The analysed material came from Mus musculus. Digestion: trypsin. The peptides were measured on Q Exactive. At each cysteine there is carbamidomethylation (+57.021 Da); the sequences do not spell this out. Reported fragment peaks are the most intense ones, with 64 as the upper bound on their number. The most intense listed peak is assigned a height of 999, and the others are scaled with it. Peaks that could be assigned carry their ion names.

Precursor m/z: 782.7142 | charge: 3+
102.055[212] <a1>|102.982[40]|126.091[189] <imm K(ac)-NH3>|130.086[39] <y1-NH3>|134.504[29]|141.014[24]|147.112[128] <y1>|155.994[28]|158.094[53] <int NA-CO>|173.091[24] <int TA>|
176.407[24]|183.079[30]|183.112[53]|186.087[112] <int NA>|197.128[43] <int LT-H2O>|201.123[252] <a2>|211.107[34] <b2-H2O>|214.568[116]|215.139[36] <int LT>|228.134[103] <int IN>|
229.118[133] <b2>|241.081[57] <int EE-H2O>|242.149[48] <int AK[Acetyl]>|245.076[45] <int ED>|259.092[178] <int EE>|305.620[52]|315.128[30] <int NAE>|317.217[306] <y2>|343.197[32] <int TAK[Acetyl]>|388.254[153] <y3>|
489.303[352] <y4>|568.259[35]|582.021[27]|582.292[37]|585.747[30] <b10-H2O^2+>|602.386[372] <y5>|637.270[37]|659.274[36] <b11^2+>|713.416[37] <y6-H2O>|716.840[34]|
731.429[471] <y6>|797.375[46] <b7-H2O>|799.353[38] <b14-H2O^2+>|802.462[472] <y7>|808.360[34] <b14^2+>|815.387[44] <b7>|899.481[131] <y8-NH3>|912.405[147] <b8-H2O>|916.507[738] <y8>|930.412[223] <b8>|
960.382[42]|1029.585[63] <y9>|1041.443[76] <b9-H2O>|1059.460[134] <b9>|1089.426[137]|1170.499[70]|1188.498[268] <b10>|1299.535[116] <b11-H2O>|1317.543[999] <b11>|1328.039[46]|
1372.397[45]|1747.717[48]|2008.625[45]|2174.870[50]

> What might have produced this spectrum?
1. EVTERAEDEEEINAELTAK[Acetyl]K, probability 99%

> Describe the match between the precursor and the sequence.
Theoretical m/z = 782.7151, thus error = -1.1 ppm.

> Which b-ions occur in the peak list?
b2, b7, b8, b9, b10, b11 and b14.